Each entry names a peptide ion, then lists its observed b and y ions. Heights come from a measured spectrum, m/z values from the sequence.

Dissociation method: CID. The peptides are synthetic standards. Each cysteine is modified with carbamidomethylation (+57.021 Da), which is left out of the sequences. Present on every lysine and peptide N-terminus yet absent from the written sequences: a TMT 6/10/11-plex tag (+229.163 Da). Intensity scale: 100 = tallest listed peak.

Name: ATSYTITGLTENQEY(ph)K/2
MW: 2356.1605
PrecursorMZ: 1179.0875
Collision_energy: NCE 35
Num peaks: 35
376.276 51 y1
402.255 11 b2
489.287 19 b3
619.305 28 y2
652.350 36 b4
695.826 32 y9^2+
746.350 4 y10^2+
748.348 3 y3
753.398 59 b5
802.892 4 y11^2+
853.416 1 y12^2+
866.482 75 b6
876.407 3 y4
934.948 3 y13^2+
967.530 83 b7
978.464 2 y14^2+
990.450 84 y5
1024.551 43 b8
1028.988 2 y15^2+
1119.492 21 y6
1137.635 100 b9
1220.540 83 y7
1238.683 34 b10
1333.624 21 y8
1367.726 33 b11
1390.645 70 y9
1481.769 20 b12
1491.693 92 y10
1604.777 26 y11
1609.827 13 b13
1705.825 30 y12
1738.870 17 b14
1868.888 11 y13
1955.920 9 y14
1981.899 8 b15

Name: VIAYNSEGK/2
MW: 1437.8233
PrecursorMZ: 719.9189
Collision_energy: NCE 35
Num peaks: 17
329.239 43 b1
376.276 100 y1
433.297 49 y2
442.323 51 b2
463.743 6 y6^2+
513.360 39 b3
562.340 24 y3
649.372 35 y4
676.423 73 b4
763.415 43 y5
790.466 27 b5
877.498 10 b6
926.478 73 y6
997.515 84 y7
1006.541 41 b7
1063.562 10 b8
1110.599 100 y8

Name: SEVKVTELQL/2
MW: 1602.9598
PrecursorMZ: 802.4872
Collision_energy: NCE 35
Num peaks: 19
317.202 1 b1
446.245 5 b2
501.323 5 b5^2+
502.287 2 y4
530.334 2 y7^2+
545.313 2 b3
551.847 9 b6^2+
603.335 1 y5
616.369 51 b7^2+
672.911 49 b8^2+
736.940 100 b9^2+
902.571 3 b4
1001.640 3 b5
1059.661 4 y7
1102.687 2 b6
1158.729 4 y8
1231.730 3 b7
1287.772 1 y9
1344.814 4 b8

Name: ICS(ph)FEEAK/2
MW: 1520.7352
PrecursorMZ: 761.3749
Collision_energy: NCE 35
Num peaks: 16
343.254 44 b1
376.276 72 y1
426.737 2 y5^2+
447.313 66 y2
503.285 36 b2
576.355 53 y3
590.251 7 y7^2+
670.283 9 b3
705.398 59 y4
817.352 3 b4
852.466 100 y5
946.394 32 b5
1019.465 16 y6
1075.437 44 b6
1146.474 30 b7
1179.495 11 y7

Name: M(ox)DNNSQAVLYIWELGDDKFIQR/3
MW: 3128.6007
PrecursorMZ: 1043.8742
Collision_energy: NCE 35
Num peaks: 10
460.798 100 y5^2+
518.311 75 y6^2+
660.877 50 y9^2+
818.438 25 y11^2+
920.588 25 y5
1013.054 75 y14^2+
1207.663 50 y8
1319.695 75 y20^2+
1320.747 100 y9
1377.208 25 y21^2+

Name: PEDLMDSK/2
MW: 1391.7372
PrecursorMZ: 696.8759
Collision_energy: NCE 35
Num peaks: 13
376.276 9 y1
456.266 14 b2
463.308 100 y2
571.292 89 b3
578.335 11 y3
684.377 8 b4
709.375 9 y4
815.417 9 b5
822.459 71 y5
930.444 91 b6
937.486 14 y6
1017.476 4 b7
1066.529 2 y7

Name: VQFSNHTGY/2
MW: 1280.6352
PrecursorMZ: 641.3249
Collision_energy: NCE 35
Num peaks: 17
182.081 1 y1
239.103 3 y2
329.239 4 b1
340.150 5 y3
457.297 4 b2
471.753 52 b6^2+
477.209 9 y4
522.277 100 b7^2+
550.788 65 b8^2+
591.252 3 y5
604.366 6 b3
678.284 2 y6
691.398 8 b4
805.441 34 b5
825.353 2 y7
942.500 24 b6
953.411 2 y8

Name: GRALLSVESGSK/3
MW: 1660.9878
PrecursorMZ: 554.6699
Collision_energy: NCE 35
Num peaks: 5
463.308 11 y2
514.330 33 b3
520.329 22 y3
528.324 100 b8^2+
607.361 22 y4

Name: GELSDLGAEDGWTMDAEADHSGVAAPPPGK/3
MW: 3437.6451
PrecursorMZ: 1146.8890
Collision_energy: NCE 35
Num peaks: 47
376.276 4 y1
416.234 1 b2
433.297 2 y2
529.318 2 b3
530.350 22 y3
616.350 2 b4
623.859 2 y11^2+
627.403 27 y4
716.891 2 y13^2+
724.456 100 y5
731.377 21 b5
795.493 12 y6
816.931 6 y15^2+
844.461 6 b6
866.530 10 y7
901.483 3 b7
965.598 3 y8
972.520 4 b8
990.488 2 y18^2+
1022.620 8 y9
1083.528 4 y19^2+
1101.562 5 b9
1109.652 7 y10
1112.039 16 y20^2+
1165.508 8 b20^2+
1169.552 1 y21^2+
1209.024 9 b21^2+
1216.589 24 b10
1237.534 9 b22^2+
1246.711 3 y11
1273.611 10 b11
1287.069 24 b23^2+
1298.103 2 y24^2+
1322.587 33 b24^2+
1354.645 7 y25^2+
1358.106 84 b25^2+
1361.737 2 y12
1406.632 4 b26^2+
1432.775 1 y13
1455.674 1 y27^2+
1459.690 3 b12
1560.738 1 b13
1561.817 1 y14
1632.854 1 y15
1691.778 1 b14
1806.805 7 b15
1878.922 1 y17

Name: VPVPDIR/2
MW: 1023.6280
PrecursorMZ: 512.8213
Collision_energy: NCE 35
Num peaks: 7
175.119 4 y1
288.203 89 y2
329.239 13 b1
525.360 2 b3
696.404 11 y6
737.440 100 b5
850.524 1 b6

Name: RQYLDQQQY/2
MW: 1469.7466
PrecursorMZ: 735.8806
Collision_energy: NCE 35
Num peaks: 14
310.140 4 y2
386.271 5 b1
395.742 2 b4^2+
453.256 58 b5^2+
514.330 2 b2
517.285 7 b6^2+
566.257 6 y4
581.314 25 b7^2+
645.344 35 b8^2+
677.393 4 b3
790.477 9 b4
905.504 100 b5
1033.563 8 b6
1161.621 10 b7

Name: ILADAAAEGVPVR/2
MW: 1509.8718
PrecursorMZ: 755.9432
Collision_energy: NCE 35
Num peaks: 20
343.254 32 b1
371.240 13 y3
456.338 25 b2
470.309 2 y4
527.375 75 b3
528.278 14 y11^2+
642.402 100 b4
656.373 6 y6
713.440 18 b5
727.410 11 y7
784.477 18 b6
798.447 14 y8
855.514 17 b7
869.484 99 y9
984.556 61 b8
1041.578 16 b9
1055.548 38 y11
1140.646 30 b10
1168.632 57 y12
1336.767 5 b12

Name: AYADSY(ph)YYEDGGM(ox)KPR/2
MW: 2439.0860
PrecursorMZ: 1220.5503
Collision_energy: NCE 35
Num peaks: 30
464.271 7 b2
535.308 6 b3
629.430 5 y3
649.324 3 y9^2+
650.335 56 b4
737.367 4 b5
776.465 1 y4
833.486 2 y5
890.508 89 y6
895.887 3 y12^2+
980.396 3 b6
988.919 2 y14^2+
1005.535 10 y7
1070.450 5 y15^2+
1084.968 3 b14^2+
1133.494 4 b15^2+
1134.578 7 y8
1143.460 14 b7
1297.641 5 y9
1306.523 6 b8
1435.566 12 b9
1460.704 5 y10
1550.593 100 b10
1607.614 2 b11
1664.635 2 b12
1703.734 1 y11
1790.766 20 y12
1811.671 2 b13
1905.793 2 y13
1976.830 2 y14

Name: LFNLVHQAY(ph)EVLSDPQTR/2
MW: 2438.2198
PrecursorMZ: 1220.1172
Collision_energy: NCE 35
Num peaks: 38
343.254 2 b1
490.323 9 b2
501.278 100 y4
522.770 2 y9^2+
604.366 10 b3
616.305 4 y5
679.803 2 y11^2+
698.355 3 b9^2+
703.337 8 y6
717.450 18 b4
743.832 1 y12^2+
812.362 3 y13^2+
816.518 34 b5
861.896 3 y14^2+
912.468 2 b13^2+
915.489 8 y8
918.438 10 y15^2+
953.577 19 b6
969.982 4 b14^2+
975.459 11 y16^2+
1018.508 7 b15^2+
1044.532 14 y9
1048.994 9 y17^2+
1081.636 18 b7
1082.537 12 b16^2+
1152.673 17 b8
1287.562 7 y10
1358.599 11 y11
1395.702 7 b9
1486.657 2 y12
1524.745 9 b10
1623.813 36 b11
1722.785 7 y14
1736.897 12 b12
1823.929 4 b13
1835.869 6 y15
1938.956 70 b14
1949.912 3 y16